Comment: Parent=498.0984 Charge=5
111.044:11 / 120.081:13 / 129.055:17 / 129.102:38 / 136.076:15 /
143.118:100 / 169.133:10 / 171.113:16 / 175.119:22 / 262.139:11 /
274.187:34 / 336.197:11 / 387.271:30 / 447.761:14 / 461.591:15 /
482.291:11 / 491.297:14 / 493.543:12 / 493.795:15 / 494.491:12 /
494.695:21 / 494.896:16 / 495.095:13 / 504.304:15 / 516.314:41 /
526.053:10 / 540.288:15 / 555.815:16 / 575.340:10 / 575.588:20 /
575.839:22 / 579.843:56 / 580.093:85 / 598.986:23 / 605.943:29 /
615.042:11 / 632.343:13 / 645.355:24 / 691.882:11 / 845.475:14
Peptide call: GIGPKRAVDLIQKHKSIEEIVR
Assignment confidence: 90%
Modifications: none
Chemical formula: C110H192N34O31
Calculated mass: 2485.4493 Da
Mass error: +2.5 ppm
Protein match: Flap endonuclease 1 (FEN1, P39748)
Protein's organism: Homo sapiens
Precursor neutral mass: 2485.456 Da
Peak labels: y1 (175.119) | y2 (274.187) | y3 (387.271) | y4 (516.314) | y5 (645.355) | y7 (845.475) | y9^2+ (555.815) | b2 (171.113) | b9^2+ (447.761) | b10^2+ (504.304) | a2 (143.118) | prec-H2O^5+ (494.491) | prec-NH3^5+ (494.695) | prec-NH3^5+ M+1 (494.896) | prec-NH3^5+ M+2 (495.095)

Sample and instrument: This sample is of Homo sapiens origin. Cleavage enzyme: trypsin. Ions fragmented via HCD.